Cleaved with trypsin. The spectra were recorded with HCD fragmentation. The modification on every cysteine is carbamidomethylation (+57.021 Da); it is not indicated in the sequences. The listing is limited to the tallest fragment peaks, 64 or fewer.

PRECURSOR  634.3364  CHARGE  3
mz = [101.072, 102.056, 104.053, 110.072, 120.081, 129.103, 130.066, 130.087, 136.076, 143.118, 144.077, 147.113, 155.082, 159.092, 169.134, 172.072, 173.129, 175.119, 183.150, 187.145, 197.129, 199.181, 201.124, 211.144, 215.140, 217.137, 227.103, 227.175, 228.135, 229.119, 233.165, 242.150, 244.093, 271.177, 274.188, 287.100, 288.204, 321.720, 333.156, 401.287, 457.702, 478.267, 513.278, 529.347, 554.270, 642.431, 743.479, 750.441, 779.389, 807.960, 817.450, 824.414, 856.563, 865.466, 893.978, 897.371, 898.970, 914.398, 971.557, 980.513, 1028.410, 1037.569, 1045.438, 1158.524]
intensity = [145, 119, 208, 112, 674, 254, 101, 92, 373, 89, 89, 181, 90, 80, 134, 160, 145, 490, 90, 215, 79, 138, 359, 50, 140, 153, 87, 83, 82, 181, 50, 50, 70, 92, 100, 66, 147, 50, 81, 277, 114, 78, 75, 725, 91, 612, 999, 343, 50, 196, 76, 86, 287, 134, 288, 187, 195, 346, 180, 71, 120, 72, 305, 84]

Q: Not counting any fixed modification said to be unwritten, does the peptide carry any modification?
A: No, none to report.

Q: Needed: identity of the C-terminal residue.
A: Arginine [R].

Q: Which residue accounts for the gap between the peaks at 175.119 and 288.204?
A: For a gap of 113.085, the match is leucine or isoleucine (L/I), with residue mass 113.084.

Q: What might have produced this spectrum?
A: NGDDLRQDMLTLQIIR
Confidence in the match: 99%

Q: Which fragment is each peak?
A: 101.072 [imm Q], 104.053 [imm M], 144.077 [a2], 172.072 [b2], 175.119 [y1], 187.145 [int. LT-CO], 197.129 [int. LT-H2O], 199.181 [int. II-CO], 201.124 [int. DL-CO], 215.140 [int. LT], 227.175 [int. II], 229.119 [int. DL], 242.150 [int. LQ], 244.093 [int. QD], 271.177 [y2-NH3], 287.100 [b3], 288.204 [y2], 321.720 [y5++], 401.287 [y3], 457.702 [b8++], 513.278 [int. DLRQ], 529.347 [y4], 642.431 [y5], 743.479 [y6], 750.441 [y12++], 807.960 [y13++], 856.563 [y7], 865.466 [y14++], 893.978 [y15++], 897.371 [b8-NH3], 914.398 [b8], 1028.410 [b9-NH3], 1045.438 [b9], 1158.524 [b10]

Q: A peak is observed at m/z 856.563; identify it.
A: m/z 856.563 corresponds to y7, i.e. the last 7 residues (LTLQIIR), charge 1+.

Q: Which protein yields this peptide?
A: Phosphatidylinositol 4,5-bisphosphate 3-kinase catalytic subunit alpha isoform (PIK3CA, P42336), residues 803 to 818.